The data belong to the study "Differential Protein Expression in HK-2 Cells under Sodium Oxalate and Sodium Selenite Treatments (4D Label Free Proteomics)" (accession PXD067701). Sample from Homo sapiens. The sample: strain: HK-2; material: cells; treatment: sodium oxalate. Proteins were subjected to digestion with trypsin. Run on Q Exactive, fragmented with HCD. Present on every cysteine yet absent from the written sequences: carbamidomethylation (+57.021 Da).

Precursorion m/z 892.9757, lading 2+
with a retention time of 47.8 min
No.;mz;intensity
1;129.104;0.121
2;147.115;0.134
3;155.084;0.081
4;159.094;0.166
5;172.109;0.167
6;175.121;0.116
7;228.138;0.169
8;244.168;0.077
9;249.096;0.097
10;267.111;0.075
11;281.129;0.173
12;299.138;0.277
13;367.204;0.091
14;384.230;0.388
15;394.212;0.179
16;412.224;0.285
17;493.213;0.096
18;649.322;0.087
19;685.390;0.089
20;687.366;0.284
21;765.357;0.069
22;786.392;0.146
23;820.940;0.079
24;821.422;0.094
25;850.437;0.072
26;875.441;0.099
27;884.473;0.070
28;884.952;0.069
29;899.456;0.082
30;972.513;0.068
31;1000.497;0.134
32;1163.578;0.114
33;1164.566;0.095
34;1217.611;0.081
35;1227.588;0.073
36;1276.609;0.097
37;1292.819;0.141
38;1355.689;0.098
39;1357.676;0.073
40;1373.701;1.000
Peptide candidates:
* SGPGLPLYTLHSSVNDK: 99%
PTMs: none; Monoisotopic mass: 1783.9105 Da; Mass error: +14.8 ppm; Explained intensity: 63%; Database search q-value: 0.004; Organism: Homo sapiens; Residues the ladder does not order: S1-G2, P3-G4, P6-L7, S12-D16
Peak annotations: 129.104 y1-18, 147.115 y1, 155.084 internal GP, 281.129 b4-18, 299.138 b4, 384.230 a5, 394.212 b5-18, 412.224 b5, 649.322 y6, 687.366 y12^2+, 786.392 y7, 820.940 y15^2+, 884.473 precursor-17^2+, 899.456 y8, 1000.497 y9, 1163.578 y10, 1355.689 y12-18, 1373.701 y12